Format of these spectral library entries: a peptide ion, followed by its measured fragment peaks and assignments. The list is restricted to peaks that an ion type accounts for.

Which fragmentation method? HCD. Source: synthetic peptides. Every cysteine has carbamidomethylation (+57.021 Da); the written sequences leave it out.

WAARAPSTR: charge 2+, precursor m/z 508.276
112.087 13 immonium R-NH3
158.095 18 y1-NH3
159.092 100 immonium W
175.119 67 y1
230.129 32 a2
258.123 28 b2
379.717 7 y7(2+)
415.236 11 y8(2+)
443.229 15 y4-NH3
460.251 36 y4
468.238 7 b4-NH3
485.263 20 b4
499.270 25 precursor-H2O(2+)
499.764 36 precursor-NH3(2+)
531.288 50 y5
556.300 8 b5
670.364 13 y6-NH3
740.382 8 b7
741.400 61 y7-NH3
812.437 68 y8-NH3
823.421 7 b8-H2O
841.434 11 b8
Confidence: almost certain

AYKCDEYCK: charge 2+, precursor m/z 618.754
129.102 100 y1-H2O
130.086 9 y1-NH3
133.042 7 immonium C(cam)
136.076 30 immonium Y
147.112 23 y1
207.113 48 a2
235.105 6 b2
289.135 11 y2-H2O
292.166 7 internal-YK
307.142 30 y2
405.109 8 internal-CDE
470.206 16 y3
493.191 18 y7-NH3(2+)
501.705 48 y7(2+)
583.236 20 y8(2+)
599.250 11 y4
696.268 18 y5-H2O
714.275 23 y5
857.290 7 y6-NH3
874.303 67 y6
1002.403 40 y7
Confidence: almost certain

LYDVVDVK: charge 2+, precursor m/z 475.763
136.076 11 immonium Y
147.113 2 y1
246.181 14 y2
249.160 63 a2
277.155 25 b2
361.208 3 y3
392.182 9 b3
419.221 2 y7(2+)
429.198 3 internal-DVVD
460.277 7 y4
463.255 3 a4
466.758 1 precursor-H2O(2+)
491.251 3 b4
559.345 10 y5
674.372 100 y6
705.346 3 b6
837.436 27 y7
Confidence: almost certain

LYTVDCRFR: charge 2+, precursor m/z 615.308
136.076 10 immonium Y
175.119 16 y1
249.159 30 a2
277.154 20 b2
319.663 100 y4(2+)
322.187 6 y2
360.192 6 b3-H2O
378.203 11 b3
477.233 17 y7(2+)
558.767 17 y8(2+)
592.298 10 b5
606.305 34 precursor-H2O(2+)
606.800 43 precursor-NH3(2+)
621.294 7 y4-NH3
638.318 27 y4
736.318 14 y5-NH3
835.392 10 y6-NH3
908.423 5 b7
936.436 32 y7-NH3
953.455 8 y7
1055.492 7 b8
1099.496 5 y8-NH3
Confidence: almost certain

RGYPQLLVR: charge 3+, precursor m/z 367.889
136.076 4 immonium Y
175.119 22 y1
214.130 5 b2
226.118 8 internal-PQ
237.627 8 b4(2+)
257.161 6 y2-NH3
274.187 22 y2
349.198 29 a3
354.723 7 y6-NH3(2+)
377.193 100 b3
387.271 57 y3
474.248 5 b4
500.356 55 y4
574.309 8 a5
602.304 32 b5
611.388 30 y5-NH3
628.417 6 y5
687.396 4 a6
715.390 5 b6
Confidence: almost certain